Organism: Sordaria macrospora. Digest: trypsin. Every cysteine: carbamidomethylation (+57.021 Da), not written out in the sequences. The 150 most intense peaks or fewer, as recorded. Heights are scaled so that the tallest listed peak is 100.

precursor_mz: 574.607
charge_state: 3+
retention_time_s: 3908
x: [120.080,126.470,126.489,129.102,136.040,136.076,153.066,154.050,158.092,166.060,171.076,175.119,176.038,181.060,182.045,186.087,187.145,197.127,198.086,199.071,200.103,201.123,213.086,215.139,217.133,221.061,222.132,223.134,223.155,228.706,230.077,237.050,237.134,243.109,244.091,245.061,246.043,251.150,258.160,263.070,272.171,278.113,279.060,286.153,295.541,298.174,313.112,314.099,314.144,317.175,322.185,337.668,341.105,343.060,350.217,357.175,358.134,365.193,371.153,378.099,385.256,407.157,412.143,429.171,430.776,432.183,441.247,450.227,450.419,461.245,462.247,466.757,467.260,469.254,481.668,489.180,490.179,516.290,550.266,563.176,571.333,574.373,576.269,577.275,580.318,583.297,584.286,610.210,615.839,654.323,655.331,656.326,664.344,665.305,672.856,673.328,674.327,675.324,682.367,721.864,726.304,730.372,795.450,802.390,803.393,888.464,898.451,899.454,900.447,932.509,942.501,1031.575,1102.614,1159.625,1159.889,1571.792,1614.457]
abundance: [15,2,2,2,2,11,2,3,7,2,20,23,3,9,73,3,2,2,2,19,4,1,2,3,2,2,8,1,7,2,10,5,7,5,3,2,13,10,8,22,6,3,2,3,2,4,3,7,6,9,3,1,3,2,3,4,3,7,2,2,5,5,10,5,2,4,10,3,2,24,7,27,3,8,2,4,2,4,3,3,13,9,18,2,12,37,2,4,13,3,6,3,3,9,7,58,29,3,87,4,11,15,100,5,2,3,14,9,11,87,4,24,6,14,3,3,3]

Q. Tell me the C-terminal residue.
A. Arginine, symbol R.

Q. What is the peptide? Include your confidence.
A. DM(ox)DNAGAVHLVNFFR
Confidence in the match: 99%

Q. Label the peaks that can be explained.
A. F immonium at 120.080, y1-NH3 at 158.092, y1 at 175.119, internal NA at 186.087, b2-CH4SO at 199.071, internal AGA at 200.103, internal HL-CO at 223.155, internal DN at 230.077, internal VH at 237.134, internal NAG at 243.109, b2-H2O at 245.061, internal HL at 251.150, b2 at 263.070, b3-CH4SO at 314.099, internal NAGA at 314.144, y2 at 322.185, internal VHL at 350.217, internal DNAG at 358.134, internal GAVH at 365.193, b3 at 378.099, y7^2+ at 466.757, y7^2+ isotope at 467.260, y3 at 469.254, y8^2+ at 516.290, b5 at 563.176, y10^2+ at 580.318, y4 at 583.297, y11^2+ at 615.839, y12-NH3^2+ at 664.344, y12^2+ at 672.856, y5 at 682.367, y13-NH3^2+ at 721.864, b8-CH4SO at 726.304, y13^2+ at 730.372, y6 at 795.450, y7 at 932.509, y8 at 1031.575, y9 at 1102.614, y10 at 1159.625
Probable second peptide in the scan: YNEIVTLTLPDGTQR, charge 3, m/z 573.97; its peaks: b2 at 278.113, b3 at 407.157, y4 at 461.245, y5 at 576.269, y6 at 673.328